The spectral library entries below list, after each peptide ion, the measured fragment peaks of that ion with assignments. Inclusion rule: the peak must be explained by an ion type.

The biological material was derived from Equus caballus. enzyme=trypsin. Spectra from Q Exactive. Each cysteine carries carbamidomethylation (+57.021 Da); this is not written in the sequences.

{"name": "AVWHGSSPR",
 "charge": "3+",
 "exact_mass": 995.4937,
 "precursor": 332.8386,
 "MZ": [809.368,640.317,503.258,485.247,446.236,359.204,324.146,311.656,272.172,255.145,195.088,175.119,171.113,167.093,159.092,158.093,143.118,112.087,110.072],
 "abundance": [27,99,100,7,13,6,22,8,14,30,22,22,5,7,40,6,80,9,89],
 "ion": ["y7-NH3","y6","y5","y5-H2O","y4","y3","internal WH","y6-H2O^2","y2","y2-NH3","internal HG","y1","b2","internal HG-CO","imm(W)","y1-NH3","a2","imm(R-NH3)","imm(H)"]}
Confidence: 99%

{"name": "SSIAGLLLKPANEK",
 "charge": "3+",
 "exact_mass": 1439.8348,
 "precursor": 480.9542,
 "MZ": [1153.694,912.550,799.466,686.384,558.289,540.278,461.235,412.183,390.198,355.235,284.197,283.141,276.155,270.145,242.150,175.072,147.113,147.077,130.086,129.102,102.056],
 "abundance": [14,9,28,40,100,9,12,20,12,28,24,14,10,17,78,41,24,71,15,93,52],
 "ion": ["y11","y8","y7","y6","y5","y5-H2O","y4","internal PANE","y3","internal IAGL","internal GLL","internal PAN","y2","b3-H2O","internal IAG","b2","y1","a2","y1-NH3","y1-H2O","imm(E)"]}
Confidence: 99%

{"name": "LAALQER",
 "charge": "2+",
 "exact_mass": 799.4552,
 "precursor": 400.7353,
 "MZ": [687.378,670.351,616.342,599.313,545.305,528.278,432.221,415.194,414.209,371.192,313.187,304.162,287.135,273.156,258.109,256.165,242.150,185.129,175.119,158.092,157.134,143.081,115.087,112.087,101.071],
 "abundance": [61,3,84,3,24,3,21,10,3,2,6,9,5,2,4,9,7,60,42,13,100,5,7,5,18],
 "ion": ["y6","y6-NH3","y5","y5-NH3","y4","y4-NH3","y3","y3-NH3","y3-H2O","internal LQE","internal ALQ","y2","y2-NH3","y4^2","internal QE","b3","internal LQ","b2","y1","y1-NH3","a2","internal AA","internal AA-CO","imm(R-NH3)","imm(Q)"]}
Confidence: 99%